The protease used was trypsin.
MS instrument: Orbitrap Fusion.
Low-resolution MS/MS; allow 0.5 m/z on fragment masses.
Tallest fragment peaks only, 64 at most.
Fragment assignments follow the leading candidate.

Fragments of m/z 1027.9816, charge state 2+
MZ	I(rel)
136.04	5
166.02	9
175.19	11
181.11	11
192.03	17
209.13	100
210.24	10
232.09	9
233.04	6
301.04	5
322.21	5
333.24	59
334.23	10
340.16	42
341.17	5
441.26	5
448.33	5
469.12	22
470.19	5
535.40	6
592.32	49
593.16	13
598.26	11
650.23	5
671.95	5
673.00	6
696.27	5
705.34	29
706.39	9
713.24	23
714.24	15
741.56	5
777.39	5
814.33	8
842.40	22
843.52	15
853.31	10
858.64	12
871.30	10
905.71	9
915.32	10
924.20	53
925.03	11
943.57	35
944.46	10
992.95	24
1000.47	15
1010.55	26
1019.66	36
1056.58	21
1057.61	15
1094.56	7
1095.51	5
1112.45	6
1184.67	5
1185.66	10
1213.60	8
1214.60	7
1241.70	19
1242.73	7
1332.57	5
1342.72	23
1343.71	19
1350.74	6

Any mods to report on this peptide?
No, none.

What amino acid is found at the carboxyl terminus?
Arginine (R).

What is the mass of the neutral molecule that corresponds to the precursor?
The calculation (m/z − 1.00728) × 2 returns 2053.949 Da.

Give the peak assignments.
175.19 -> y1 | 181.11 -> a2 | 209.13 -> b2 | 232.09 -> y2 | 322.21 -> b3-H2O | 333.24 -> y3 | 340.16 -> b3 | 441.26 -> a4 | 448.33 -> y4 | 469.12 -> b4 | 470.19 -> b4 13C | 535.40 -> y5 | 592.32 -> y6 | 593.16 -> y6 13C | 598.26 -> b5 | 671.95 -> y13^2 | 696.27 -> b6-NH3 | 705.34 -> y7 | 706.39 -> y7 13C | 713.24 -> b6 | 814.33 -> b7 | 842.40 -> y8 | 843.52 -> y8 13C | 853.31 -> b8-H2O | 858.64 -> y16^2 | 871.30 -> b8 | 924.20 -> y17^2 | 943.57 -> y9 | 944.46 -> y9 13C | 992.95 -> y18^2 | 1056.58 -> y10 | 1057.61 -> y10 13C | 1094.56 -> b10-H2O | 1112.45 -> b10 | 1184.67 -> y11 | 1213.60 -> b11 | 1214.60 -> b11 13C | 1241.70 -> y12 | 1242.73 -> y12 13C | 1332.57 -> b12-H2O | 1342.72 -> y13 | 1343.71 -> y13 13C | 1350.74 -> b12

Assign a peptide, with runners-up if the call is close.
- AHMEEDTGKLTHLGSDTGR (0.99)

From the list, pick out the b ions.
b2, b3, b4, b5, b6, b7, b8, b10, b11 and b12.

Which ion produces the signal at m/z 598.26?
What appears at m/z 598.26 is b5, namely the first 5 residues (AHMEE), charge 1+.

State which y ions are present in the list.
y1, y2, y3, y4, y5, y6, y7, y8, y9, y10, y11, y12, y13, y16, y17 and y18.

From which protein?
Aspartyl/glutamyl-tRNA(Asn/Gln) amidotransferase subunit B (gatB, A0QUX1), residues 138 to 156.